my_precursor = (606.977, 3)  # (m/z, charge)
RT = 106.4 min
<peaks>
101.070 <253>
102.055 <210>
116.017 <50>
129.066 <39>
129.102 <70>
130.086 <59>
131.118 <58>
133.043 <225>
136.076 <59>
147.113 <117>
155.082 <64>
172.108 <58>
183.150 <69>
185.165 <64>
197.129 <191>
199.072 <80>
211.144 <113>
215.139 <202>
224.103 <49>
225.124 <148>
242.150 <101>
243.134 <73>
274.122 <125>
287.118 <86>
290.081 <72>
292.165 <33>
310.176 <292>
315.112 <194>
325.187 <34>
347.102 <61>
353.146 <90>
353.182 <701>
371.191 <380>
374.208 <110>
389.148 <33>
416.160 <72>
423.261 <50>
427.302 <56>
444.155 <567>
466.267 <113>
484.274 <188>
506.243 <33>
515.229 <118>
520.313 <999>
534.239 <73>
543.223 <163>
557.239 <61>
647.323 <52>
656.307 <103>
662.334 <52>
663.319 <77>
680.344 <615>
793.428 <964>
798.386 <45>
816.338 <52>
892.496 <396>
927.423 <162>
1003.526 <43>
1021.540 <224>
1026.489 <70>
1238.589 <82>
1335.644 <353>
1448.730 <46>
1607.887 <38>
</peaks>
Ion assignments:
| m/z | ion |
|---|---|
| 520.31 | y4 |
| 793.43 | y6 |
| 353.18 | b3-H2O |
| 680.34 | y5 |
| 444.16 | internal PGC[Carbamidomethyl]E |
| 892.50 | y7 |
| 371.19 | b3 |
| 1335.64 | y11 |
| 310.18 | y2 |
| 101.07 | immonium Q |
| 133.04 | immonium C(cam) |
| 1021.54 | y8 |
| 102.06 | a1 |
| 215.14 | a2 |
| 315.11 | internal PGC[Carbamidomethyl] |
| 484.27 | b4 |
| 543.22 | internal PGC[Carbamidomethyl]EV |
| 927.42 | b8 |
| 225.12 | b2-H2O |
| 274.12 | internal LC[Carbamidomethyl] |
| 147.11 | y1 |
| 466.27 | b4-H2O |
| 211.14 | internal LP |
| 374.21 | internal PLY |
| 656.31 | internal PGC[Carbamidomethyl]EVL |
| 242.15 | internal LQ |
| 1238.59 | y10 |
| 663.32 | y5-NH3 |
| 243.13 | b2 |
| 534.24 | internal C[Carbamidomethyl]PLY |
| 290.08 | internal C[Carbamidomethyl]E |
| 1026.49 | b9 |
| 129.10 | y1-H2O |
| 183.15 | internal LP-CO |
| 155.08 | internal PG |
| 347.10 | internal GC[Carbamidomethyl]E |
| 136.08 | immonium Y |
| 130.09 | y1-NH3 |
| 423.26 | y3 |
| 1448.73 | y12 |
| 798.39 | b7 |
| 1003.53 | y8-H2O |
| 389.15 | internal C[Carbamidomethyl]EV |
| 292.17 | y2-H2O |
Candidates:
1) ELQLPGC[Carbamidomethyl]EVLC[Carbamidomethyl]PLYK (almost certain, 99%)
Elemental formula: C81H131N19O24S2 | Intensity explained: 87% | Bonds covered: 12 of 14 | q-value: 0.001 | Measured neutral mass: 1817.909 Da | Stretches of unproven order: E1-L2, G6-C7

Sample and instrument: The sample originates from Apis mellifera. Experimental condition: material: crude venom. The peptides come from proteins digested with trypsin. Instrument of acquisition: Q Exactive HF-X.